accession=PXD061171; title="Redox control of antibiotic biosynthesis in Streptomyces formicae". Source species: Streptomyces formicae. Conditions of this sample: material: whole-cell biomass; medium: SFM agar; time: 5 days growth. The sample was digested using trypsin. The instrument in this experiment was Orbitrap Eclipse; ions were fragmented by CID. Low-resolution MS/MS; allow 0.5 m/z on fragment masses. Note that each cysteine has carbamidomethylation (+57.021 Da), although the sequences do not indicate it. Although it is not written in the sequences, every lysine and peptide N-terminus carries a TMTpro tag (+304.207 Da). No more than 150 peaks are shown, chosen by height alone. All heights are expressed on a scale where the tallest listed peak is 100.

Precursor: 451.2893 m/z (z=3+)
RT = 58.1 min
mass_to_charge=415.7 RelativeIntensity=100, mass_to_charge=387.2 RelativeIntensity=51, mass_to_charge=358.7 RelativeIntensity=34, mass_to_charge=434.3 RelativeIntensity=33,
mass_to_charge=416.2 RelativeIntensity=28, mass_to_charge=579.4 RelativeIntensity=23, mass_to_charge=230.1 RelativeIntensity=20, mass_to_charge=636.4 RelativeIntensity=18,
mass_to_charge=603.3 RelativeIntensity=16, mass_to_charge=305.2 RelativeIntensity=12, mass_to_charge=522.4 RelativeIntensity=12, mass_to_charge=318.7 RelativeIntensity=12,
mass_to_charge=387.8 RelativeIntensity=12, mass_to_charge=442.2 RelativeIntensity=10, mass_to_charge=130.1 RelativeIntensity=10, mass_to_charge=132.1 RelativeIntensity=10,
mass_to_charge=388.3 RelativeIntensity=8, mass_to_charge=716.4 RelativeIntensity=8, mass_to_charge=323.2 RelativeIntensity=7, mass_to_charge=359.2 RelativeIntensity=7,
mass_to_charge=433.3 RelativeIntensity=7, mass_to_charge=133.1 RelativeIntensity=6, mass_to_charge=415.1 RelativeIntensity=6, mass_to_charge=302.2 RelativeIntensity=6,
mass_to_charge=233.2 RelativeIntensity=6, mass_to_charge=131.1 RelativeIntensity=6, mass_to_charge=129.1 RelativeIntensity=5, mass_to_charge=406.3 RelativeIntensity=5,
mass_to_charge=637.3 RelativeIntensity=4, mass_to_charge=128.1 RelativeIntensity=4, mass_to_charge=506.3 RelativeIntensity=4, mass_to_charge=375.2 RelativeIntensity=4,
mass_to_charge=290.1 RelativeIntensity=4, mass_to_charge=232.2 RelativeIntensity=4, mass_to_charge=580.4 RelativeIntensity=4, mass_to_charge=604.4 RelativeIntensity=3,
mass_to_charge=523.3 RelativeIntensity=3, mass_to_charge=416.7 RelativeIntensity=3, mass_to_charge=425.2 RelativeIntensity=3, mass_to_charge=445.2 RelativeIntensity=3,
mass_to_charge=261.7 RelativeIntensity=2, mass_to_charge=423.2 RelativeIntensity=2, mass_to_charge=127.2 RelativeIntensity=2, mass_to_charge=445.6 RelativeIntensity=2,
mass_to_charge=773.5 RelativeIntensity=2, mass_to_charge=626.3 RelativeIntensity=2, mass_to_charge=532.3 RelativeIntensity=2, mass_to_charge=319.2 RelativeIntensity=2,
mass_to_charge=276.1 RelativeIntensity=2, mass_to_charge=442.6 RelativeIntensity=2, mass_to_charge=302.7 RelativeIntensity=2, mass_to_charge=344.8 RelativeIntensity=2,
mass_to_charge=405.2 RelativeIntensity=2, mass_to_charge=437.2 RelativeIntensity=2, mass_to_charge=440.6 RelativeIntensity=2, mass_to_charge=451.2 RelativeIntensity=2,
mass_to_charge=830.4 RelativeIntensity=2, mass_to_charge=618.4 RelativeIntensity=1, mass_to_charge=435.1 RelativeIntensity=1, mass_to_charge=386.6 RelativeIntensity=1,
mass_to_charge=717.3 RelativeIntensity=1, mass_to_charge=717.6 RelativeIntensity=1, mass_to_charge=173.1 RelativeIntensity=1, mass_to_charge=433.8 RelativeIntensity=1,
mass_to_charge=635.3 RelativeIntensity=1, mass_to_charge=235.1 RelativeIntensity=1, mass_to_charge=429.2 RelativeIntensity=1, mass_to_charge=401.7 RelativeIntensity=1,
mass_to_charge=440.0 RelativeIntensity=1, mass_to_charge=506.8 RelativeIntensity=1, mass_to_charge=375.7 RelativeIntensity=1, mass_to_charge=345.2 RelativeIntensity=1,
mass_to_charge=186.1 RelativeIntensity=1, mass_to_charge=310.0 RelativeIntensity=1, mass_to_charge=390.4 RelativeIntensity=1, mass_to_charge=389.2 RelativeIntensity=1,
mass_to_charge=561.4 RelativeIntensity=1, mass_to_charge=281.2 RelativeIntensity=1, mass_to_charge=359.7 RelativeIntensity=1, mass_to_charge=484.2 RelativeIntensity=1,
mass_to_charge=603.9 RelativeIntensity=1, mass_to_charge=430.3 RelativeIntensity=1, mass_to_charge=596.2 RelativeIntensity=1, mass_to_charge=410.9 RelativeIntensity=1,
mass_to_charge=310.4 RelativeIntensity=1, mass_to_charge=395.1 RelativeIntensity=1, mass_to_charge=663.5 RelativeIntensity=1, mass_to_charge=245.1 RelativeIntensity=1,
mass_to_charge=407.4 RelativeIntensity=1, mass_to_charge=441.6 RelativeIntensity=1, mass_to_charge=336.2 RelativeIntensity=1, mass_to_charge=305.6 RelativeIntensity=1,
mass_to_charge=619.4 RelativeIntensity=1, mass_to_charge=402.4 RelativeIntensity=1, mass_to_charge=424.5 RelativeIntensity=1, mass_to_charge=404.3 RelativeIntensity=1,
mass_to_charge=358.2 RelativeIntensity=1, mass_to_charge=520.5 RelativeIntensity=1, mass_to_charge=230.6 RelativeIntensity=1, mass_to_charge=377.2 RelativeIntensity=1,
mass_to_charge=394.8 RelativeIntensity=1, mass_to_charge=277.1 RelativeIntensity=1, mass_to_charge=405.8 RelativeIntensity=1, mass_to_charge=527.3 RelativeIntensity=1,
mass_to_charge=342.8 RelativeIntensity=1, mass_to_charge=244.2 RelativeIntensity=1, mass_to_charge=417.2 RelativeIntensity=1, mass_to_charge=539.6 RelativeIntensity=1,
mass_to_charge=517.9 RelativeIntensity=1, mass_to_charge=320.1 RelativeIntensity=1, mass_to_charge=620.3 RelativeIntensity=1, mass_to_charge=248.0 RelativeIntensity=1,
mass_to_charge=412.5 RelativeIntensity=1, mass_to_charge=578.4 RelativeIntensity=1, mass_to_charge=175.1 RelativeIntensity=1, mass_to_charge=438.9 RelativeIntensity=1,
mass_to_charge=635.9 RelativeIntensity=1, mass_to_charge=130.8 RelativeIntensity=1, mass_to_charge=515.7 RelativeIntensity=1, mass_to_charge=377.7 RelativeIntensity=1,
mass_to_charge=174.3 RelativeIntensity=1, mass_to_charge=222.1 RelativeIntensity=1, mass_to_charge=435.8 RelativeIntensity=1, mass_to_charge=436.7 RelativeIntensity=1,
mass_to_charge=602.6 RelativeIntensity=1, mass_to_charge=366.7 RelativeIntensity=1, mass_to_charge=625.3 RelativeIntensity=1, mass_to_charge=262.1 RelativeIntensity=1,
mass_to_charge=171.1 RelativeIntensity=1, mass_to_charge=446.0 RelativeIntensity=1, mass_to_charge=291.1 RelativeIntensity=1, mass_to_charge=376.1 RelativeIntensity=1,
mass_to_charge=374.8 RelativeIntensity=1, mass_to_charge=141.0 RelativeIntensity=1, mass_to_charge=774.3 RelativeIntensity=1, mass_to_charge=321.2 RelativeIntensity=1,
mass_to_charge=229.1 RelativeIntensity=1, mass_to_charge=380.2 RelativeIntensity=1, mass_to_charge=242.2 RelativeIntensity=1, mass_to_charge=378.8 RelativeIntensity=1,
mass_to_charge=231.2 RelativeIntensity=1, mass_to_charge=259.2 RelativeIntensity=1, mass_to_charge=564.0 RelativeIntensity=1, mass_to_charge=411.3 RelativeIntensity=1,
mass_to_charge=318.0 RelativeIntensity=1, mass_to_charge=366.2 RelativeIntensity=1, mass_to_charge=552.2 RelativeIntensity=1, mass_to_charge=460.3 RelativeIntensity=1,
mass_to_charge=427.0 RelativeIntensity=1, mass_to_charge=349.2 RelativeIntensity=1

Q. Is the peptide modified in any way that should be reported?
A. No, none to report.

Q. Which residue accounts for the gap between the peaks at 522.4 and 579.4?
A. For a gap of 57.0, the match is glycine (G), with residue mass 57.0.

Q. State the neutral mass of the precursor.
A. A neutral mass of 1350.846 Da follows from (m/z − 1.00728) × 3.

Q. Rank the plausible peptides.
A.
- VQALGGAK (very strong)

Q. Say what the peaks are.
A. y2++ at 261.7 | y3++ at 290.1 | y4++ at 318.7 | b4++ at 358.7 | y5++ at 375.2 | b5++ at 387.2 | b6++ at 415.7 | y1-H2O at 433.3 | y1-NH3 at 434.3 | y1-NH3 iso1 at 435.1 | b7-H2O++ at 442.2 | y2 at 522.4 | y2 iso1 at 523.3 | y3 at 579.4 | y3 iso1 at 580.4 | b3 at 603.3 | y4 at 636.4 | y4 iso1 at 637.3 | b4 at 716.4 | b4 iso1 at 717.3

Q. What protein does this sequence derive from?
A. methylmalonate-semialdehyde dehydrogenase (CoA acylating) (KY5_2882c, A0A291Q7Y1), residues 245 to 252; the same sequence is also encoded elsewhere (other genes: 1).

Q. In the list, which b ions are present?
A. b3, b4, b5 and b6.

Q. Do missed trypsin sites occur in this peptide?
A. No missed sites.

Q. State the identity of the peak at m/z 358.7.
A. Assignment for m/z 358.7: b4++, i.e. the first 4 residues (VQAL), charge 2+.